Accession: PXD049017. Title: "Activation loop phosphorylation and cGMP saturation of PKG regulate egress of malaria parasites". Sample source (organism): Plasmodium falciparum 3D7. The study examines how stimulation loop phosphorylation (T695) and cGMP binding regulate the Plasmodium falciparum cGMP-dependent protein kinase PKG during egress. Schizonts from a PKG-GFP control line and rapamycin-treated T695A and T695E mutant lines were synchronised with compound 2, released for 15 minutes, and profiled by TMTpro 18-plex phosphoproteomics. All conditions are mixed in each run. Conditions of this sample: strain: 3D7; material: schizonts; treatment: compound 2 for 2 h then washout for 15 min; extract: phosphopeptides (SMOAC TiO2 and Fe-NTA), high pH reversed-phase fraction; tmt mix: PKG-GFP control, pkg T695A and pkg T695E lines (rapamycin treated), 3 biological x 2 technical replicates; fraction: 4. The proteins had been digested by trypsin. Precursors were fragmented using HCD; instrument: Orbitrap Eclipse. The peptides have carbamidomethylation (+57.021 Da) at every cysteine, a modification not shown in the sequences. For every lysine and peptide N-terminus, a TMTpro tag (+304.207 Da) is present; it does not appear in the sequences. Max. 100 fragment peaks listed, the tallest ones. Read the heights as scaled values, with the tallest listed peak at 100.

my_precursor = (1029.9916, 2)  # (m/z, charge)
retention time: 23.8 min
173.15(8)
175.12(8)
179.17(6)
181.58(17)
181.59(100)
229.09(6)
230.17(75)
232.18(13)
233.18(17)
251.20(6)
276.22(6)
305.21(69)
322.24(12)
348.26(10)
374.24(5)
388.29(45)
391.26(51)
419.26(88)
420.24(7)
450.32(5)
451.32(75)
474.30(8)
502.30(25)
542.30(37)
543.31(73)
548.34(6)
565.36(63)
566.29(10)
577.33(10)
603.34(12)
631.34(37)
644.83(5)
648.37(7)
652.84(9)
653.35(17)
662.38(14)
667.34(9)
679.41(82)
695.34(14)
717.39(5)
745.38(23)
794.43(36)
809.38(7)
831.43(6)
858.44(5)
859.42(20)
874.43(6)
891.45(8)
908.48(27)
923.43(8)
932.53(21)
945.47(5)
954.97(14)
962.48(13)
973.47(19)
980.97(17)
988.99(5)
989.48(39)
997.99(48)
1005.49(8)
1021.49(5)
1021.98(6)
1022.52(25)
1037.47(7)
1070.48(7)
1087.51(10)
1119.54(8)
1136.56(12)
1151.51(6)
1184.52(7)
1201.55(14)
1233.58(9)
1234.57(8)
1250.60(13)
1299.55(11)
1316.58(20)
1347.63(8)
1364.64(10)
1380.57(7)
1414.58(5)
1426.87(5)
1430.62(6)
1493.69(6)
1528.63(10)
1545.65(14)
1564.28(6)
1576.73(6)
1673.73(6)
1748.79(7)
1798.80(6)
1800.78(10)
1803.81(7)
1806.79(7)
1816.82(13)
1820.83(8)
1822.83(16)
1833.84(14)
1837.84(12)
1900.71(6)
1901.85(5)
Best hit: NM[Oxidation]ENNNNNDNNK
Confidence: 0.99
Modifications: oxidation on M2
Calculated monoisotopic mass: 2057.9682 Da
Precursor error: +0.2 ppm
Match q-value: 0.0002
What each peak is:
305.21 cleaved tag
391.26 a(1)
419.26 b(1)
451.32 y(1)
502.30 b(2)-CH4SO
548.34 y(2)-NH3
565.36 y(2)
566.29 b(2)
631.34 b(3)-CH4SO
662.38 y(3)-NH3
667.34 a(3)
679.41 y(3)
695.34 b(3)
745.38 b(4)-CH4SO
794.43 y(4)
809.38 b(4)
859.42 b(5)-CH4SO
891.45 y(5)-NH3
908.48 y(5)
923.43 b(5)
973.47 b(6)-CH4SO
997.99 precursor-CH4SO(2+)
1005.49 y(6)-NH3
1021.49 precursor-NH3(2+)
1022.52 y(6)
1037.47 b(6)
1087.51 b(7)-CH4SO
1119.54 y(7)-NH3
1136.56 y(7)
1151.51 b(7)
1201.55 b(8)-CH4SO
1233.58 y(8)-NH3
1250.60 y(8)
1316.58 b(9)-CH4SO
1347.63 y(9)-NH3
1364.64 y(9)
1380.57 b(9)
1430.62 b(10)-CH4SO
1493.69 y(10)
1576.73 y(11)-CH4SO